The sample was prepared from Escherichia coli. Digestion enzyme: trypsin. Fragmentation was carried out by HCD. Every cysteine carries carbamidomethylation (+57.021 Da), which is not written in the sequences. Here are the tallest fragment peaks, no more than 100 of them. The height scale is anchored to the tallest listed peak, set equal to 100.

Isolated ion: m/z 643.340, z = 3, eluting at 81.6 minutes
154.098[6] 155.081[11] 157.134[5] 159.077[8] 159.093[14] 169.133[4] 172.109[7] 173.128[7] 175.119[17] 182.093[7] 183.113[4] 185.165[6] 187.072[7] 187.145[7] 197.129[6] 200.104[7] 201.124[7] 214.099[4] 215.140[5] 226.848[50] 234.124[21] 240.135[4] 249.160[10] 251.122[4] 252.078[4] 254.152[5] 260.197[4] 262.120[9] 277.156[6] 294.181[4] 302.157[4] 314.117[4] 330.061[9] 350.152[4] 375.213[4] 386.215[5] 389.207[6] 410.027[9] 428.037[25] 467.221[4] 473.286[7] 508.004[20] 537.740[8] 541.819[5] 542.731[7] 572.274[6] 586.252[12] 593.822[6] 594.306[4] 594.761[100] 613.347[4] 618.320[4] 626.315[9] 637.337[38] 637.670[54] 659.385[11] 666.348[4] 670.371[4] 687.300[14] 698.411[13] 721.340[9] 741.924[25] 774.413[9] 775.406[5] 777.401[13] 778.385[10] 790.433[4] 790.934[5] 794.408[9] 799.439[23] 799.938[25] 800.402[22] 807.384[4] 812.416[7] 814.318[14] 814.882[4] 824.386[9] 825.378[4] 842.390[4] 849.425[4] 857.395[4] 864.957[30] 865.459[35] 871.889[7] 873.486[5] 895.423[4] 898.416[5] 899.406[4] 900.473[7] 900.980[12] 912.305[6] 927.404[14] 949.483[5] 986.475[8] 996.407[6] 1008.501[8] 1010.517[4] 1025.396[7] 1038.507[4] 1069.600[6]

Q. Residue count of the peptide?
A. 18 residues in total.

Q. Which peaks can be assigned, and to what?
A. 637.670 (parent-NH3+++), 637.337 (parent-H2O+++), 865.459 (y16++ isotope), 864.957 (y16++), 741.924 (y14++), 799.938 (y15++ isotope), 799.439 (y15++), 175.119 (y1), 698.411 (y13++), 900.980 (y17++ isotope), 659.385 (y6), 626.315 (b12-H2O++), 774.413 (y7), 172.109 (a2), 200.104 (b2), 182.093 (b2-H2O), 900.473 (y17++), 473.286 (y4), 1069.600 (y10), 873.486 (y8), 790.934 (y15-NH3++), 613.347 (y11++), 842.390 (b8-NH3), 790.433 (y15-H2O++), 314.117 (b3-NH3), 1038.507 (b10-NH3)

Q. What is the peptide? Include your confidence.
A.
1. QAMDSGLRPVVDSVNAIR | 99%

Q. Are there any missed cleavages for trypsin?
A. Missed cleavages: none.

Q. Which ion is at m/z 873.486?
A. The signal at m/z 873.486 corresponds to y8, namely the last 8 residues (VDSVNAIR), charge 1+.